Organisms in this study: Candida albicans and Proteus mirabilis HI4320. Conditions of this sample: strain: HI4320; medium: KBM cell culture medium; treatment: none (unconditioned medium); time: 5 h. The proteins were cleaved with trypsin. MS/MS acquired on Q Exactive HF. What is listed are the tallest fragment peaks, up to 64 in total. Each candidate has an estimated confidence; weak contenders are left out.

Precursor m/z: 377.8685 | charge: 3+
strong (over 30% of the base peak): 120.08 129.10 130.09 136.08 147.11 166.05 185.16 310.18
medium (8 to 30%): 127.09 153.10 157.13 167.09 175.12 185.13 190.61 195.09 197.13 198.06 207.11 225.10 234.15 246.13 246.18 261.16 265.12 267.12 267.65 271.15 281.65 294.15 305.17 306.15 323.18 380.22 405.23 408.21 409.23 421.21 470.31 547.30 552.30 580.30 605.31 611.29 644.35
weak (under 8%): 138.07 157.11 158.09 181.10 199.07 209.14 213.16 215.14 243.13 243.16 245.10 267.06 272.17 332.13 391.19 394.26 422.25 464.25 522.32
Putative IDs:
1) RNHTALEYK: firm, 99%
Molecular formula: C49H78N16O15
Calculated monoisotopic mass: 1130.5833 Da
Explained intensity: 45%
Cleavages seen: 5 of 8
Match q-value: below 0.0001
Species: Proteus mirabilis
Observed mass: 1130.584 Da
Order not shown by the fragments: R1-N2, T4-A5, L6-E7
Ion assignments: 147.11: y(1), 310.18: y(2), 552.30: y(4), 271.15: b(2), 408.21: b(3), 580.30: b(5), 129.10: y(1)-H2O, 130.09: y(1)-NH3, 421.21: y(3)-H2O, 267.65: y(4)-H2O++, 391.19: b(3)-NH3, 246.13: b(4)-H2O++, 281.65: b(5)-H2O++, 243.16: a(2), 380.22: a(3), 136.08: imm Y
Probably co-isolated: KGHVPM[+15.9949]SMVK/3 at m/z 377.20, with 246.18: y(2), 323.18: b(3), 422.25: b(4), 464.25: y(4), 611.29: y(5)